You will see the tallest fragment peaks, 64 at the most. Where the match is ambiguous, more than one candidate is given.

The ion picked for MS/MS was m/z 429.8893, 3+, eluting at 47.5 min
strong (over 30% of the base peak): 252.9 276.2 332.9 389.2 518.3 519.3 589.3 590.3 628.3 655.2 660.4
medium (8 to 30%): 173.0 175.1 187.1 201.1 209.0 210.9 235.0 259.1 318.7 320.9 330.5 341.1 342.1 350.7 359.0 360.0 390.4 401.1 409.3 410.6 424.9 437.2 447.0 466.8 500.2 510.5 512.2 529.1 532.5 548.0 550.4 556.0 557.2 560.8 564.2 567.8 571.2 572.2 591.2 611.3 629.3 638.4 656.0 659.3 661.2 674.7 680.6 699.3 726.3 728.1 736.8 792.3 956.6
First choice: VQAEEAAAEITR
Reliability: 99%
Other possibilities: none in contention
PTMs: none | Molecular formula: C53H90N16O21 | Theoretical neutral mass: 1286.6466 Da | Cleavages seen: 6 of 11 | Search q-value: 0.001 | Organism: Homo sapiens | Peptide ends: one end was not made by the enzyme | Stretches of unproven order: V1-A6
Peak assignments: 175.1 (y1), 259.1 (y2-17), 276.2 (y2), 389.2 (y3), 390.4 (y3 iso1), 500.2 (y4-18), 518.3 (y4), 519.3 (y4 iso1), 589.3 (y5), 590.3 (y5 iso1), 628.3 (b6), 660.4 (y6), 699.3 (b7)

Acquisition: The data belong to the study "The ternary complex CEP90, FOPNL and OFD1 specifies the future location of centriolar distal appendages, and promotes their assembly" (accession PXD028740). The analysed material came from Homo sapiens. Protease: trypsin. The mass spectrometer used was Orbitrap Fusion, with CID as the fragmentation method. Fragment m/z values are accurate only to about 0.5.